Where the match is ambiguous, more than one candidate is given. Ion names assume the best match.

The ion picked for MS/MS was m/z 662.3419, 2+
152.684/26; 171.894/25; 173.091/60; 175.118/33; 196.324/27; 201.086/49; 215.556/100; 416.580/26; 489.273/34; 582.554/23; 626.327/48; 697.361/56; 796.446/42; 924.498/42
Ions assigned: 175.118 [y_1 +R], 489.273 [y_4 +QVS], 626.327 [y_5 +H], 697.361 [y_6 +A], 796.446 [y_7 +V], 924.498 [y_8 +Q], 201.086 [b_2 +AE], 173.091 [a_2]
Candidates:
1. AEAQQVAHQVSR 99%
Calculated monoisotopic mass: 1322.6691 Da
Intensity explained: 61%
Bond coverage: 7 of 11
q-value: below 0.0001
Measured neutral mass: 1322.669 Da
Order not shown by the fragments: A1-E2, A3-Q4, Q9-S11

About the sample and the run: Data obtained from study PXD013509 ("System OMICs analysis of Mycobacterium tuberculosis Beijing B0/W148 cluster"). The sample under study is from Mycobacterium tuberculosis. Sample details: material: cells; medium: Middlebrook 7H9 with OADC; extract: whole-cell lysate, in-gel trypsin digest. Protease: trypsin. Instrument | Q Exactive.